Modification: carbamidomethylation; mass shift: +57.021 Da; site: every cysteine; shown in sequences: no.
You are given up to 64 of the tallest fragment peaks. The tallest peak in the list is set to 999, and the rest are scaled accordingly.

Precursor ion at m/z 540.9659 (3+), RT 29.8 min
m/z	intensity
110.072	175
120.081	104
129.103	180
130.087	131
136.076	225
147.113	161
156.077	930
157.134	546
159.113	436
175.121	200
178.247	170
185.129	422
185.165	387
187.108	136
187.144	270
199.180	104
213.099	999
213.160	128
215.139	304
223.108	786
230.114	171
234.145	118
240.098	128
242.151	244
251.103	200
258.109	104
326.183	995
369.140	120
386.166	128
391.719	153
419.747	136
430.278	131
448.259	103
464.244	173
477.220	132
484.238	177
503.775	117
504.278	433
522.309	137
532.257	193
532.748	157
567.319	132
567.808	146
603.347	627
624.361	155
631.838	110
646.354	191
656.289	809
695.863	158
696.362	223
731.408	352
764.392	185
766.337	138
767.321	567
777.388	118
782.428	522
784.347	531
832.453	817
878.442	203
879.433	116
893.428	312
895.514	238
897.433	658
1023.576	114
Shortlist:
1) VLQEQQLGTGHALAR, probability 99%
Elemental formula: C69H117N23O22; Monoisotopic mass: 1619.8744 Da; Mass error: +0.9 ppm; Intensity explained: 17%; Backbone bonds with an ion: 8 of 14; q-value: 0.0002; Measured neutral mass: 1619.876 Da; Order taken from the database: V1-L2, Q3-Q5, G8-T9, G10-H11, L13-A14
Labelled peaks:
110.072: imm H
175.121: y1+
185.165: a2+
213.160: b2+
391.719: y8++
430.278: y4+
448.259: y9++
503.775: y10-NH3++
567.319: y11-H2O++
567.808: y11-NH3++
624.361: y6+
631.838: b12++
695.863: y13-H2O++
696.362: y13-NH3++
782.428: y8+
895.514: y9+
1023.576: y10+

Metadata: Species: Moorella thermoacetica ATCC 39073. Experimental condition: strain: ATCC 39073. Digestion of the proteins employed trypsin. The spectra come from Orbitrap Fusion Lumos, and fragmentation was by HCD.